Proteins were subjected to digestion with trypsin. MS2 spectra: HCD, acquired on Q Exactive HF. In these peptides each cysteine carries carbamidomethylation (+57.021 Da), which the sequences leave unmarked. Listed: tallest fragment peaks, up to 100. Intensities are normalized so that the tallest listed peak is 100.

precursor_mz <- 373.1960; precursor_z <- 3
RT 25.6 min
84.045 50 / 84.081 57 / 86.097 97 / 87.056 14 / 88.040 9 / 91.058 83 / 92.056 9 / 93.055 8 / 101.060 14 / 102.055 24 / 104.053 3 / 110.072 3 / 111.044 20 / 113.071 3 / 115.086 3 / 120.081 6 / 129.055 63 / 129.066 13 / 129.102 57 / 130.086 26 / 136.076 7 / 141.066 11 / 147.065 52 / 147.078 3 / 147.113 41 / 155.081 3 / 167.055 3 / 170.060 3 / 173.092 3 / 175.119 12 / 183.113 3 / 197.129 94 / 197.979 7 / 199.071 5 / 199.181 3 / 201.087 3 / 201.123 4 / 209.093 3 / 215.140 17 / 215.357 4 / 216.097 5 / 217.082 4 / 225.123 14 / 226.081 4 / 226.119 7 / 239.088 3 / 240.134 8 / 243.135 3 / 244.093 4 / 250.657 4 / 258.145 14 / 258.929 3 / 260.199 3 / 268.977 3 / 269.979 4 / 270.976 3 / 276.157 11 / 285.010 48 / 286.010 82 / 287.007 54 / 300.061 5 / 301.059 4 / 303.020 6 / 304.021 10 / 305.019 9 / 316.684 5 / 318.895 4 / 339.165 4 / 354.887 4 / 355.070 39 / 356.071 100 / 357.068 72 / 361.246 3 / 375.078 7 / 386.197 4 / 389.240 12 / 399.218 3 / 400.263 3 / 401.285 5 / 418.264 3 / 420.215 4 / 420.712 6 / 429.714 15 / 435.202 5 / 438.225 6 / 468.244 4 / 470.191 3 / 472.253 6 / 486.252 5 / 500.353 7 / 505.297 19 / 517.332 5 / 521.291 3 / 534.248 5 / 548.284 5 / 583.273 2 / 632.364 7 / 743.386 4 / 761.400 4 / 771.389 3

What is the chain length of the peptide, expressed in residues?
A total of 9 residues.

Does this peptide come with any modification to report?
None to report.

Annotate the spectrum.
{"y1": 147.113, "y2": 276.157, "y3": 389.240, "y4": 517.332, "y5": 632.364, "y5++": 316.684, "y6": 761.400, "y7++": 438.225, "b2": 243.135, "y1-H2O": 129.102, "y1-NH3": 130.086, "y2-H2O": 258.145, "y4-NH3++": 250.657, "y6-H2O": 743.386, "y7-NH3++": 429.714, "y8-NH3++": 486.252, "b2-H2O": 225.123, "b3-H2O": 339.165, "a1": 102.055, "a2": 215.140, "imm E-H2O": 84.045, "imm K-NH3": 84.081, "imm L/I": 86.097, "imm N": 87.056, "imm D": 88.040}

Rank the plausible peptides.
1. ELNEDKLEK 99%

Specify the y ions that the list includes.
y1, y2, y3, y4, y5, y6 and y7.

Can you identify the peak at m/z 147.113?
The signal at m/z 147.113 is annotated y1: the last residue (K), charge 1+.

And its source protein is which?
Nucleolar protein 56 (NOP56, O00567), residues 222 to 230.